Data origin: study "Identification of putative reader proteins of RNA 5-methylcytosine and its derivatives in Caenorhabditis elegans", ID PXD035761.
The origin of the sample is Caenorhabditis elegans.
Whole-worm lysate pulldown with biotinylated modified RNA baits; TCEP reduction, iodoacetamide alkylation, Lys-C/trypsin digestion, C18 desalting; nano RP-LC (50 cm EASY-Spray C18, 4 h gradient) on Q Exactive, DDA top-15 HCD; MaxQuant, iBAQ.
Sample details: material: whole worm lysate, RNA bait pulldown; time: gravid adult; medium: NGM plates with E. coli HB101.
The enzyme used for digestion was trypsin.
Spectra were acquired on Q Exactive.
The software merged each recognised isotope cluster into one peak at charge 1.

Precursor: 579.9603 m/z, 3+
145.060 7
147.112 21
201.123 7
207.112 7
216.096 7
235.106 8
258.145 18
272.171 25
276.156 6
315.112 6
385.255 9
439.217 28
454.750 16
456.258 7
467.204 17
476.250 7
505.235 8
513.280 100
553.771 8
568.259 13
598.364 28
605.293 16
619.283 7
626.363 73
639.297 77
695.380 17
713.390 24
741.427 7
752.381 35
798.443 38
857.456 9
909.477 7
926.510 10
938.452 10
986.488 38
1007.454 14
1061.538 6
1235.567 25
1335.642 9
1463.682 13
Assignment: RGEIGLSSGEIAEYEK
Confidence: almost certain
Modifications: none; Monoisotopic mass: 1736.8581 Da; Error: +0.6 ppm; Protein: NF-kappa-B-activating protein C-terminal domain-containing protein (let-504, Q966L6); Position in protein: 426-441; Precursor neutral mass: 1736.859 Da; Order taken from the database: R1-I4
Interpreted peaks:
145.060 7 int. SG
147.112 21 y1
201.123 7 int. LS
207.112 7 ?
216.096 7 ?
235.106 8 ?
258.145 18 y2-18
272.171 25 ?
276.156 6 y2
315.112 6 ?
385.255 9 ?
439.217 28 y3
454.750 16 ?
456.258 7 b4
467.204 17 ?
476.250 7 ?
505.235 8 ?
513.280 100 b5
553.771 8 ?
568.259 13 y4
598.364 28 a6
605.293 16 ?
619.283 7 ?
626.363 73 b6
639.297 77 y5
695.380 17 b7-18
713.390 24 b7
741.427 7 ?
752.381 35 y6
798.443 38 ?
857.456 9 b9
909.477 7 ?
926.510 10 ?
938.452 10 y8
986.488 38 b10
1007.454 14 y9-18
1061.538 6 ?
1235.567 25 ?
1335.642 9 ?
1463.682 13 ?